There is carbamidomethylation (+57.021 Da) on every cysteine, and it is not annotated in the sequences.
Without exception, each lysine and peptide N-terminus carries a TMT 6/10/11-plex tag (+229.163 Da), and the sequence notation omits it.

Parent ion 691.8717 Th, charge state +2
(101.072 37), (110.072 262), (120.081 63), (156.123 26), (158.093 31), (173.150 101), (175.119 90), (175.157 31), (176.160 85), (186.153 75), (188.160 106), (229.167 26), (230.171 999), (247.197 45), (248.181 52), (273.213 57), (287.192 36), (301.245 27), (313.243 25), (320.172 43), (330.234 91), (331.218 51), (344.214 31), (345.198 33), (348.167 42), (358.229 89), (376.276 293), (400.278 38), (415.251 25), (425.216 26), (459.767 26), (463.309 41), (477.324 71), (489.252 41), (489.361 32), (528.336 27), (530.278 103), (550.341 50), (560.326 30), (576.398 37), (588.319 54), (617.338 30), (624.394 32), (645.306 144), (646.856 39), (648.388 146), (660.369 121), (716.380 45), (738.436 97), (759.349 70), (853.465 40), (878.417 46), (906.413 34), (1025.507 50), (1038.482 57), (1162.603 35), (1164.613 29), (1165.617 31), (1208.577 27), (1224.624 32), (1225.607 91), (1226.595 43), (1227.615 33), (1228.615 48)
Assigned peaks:
376.28 → y1
477.32 → y2
624.39 → y3
738.44 → y4
853.47 → y5
1025.51 → y7
358.23 → b1
415.25 → b2
530.28 → b3
645.31 → b4
759.35 → b5
906.41 → b6
330.23 → a1
878.42 → a6
101.07 → imm(Q)
120.08 → imm(F)
230.17 → cleaved tag
Candidates:
1. QGDDNFTK 0.99
Intensity explained: 48%
Bonds covered: 7 of 7
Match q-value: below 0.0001
Order not shown by the fragments: none

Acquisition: Organism: Mus musculus. Conditions of this sample: material: skeletal muscle. Proteins were cut into peptides with trypsin. Run on Q Exactive HF.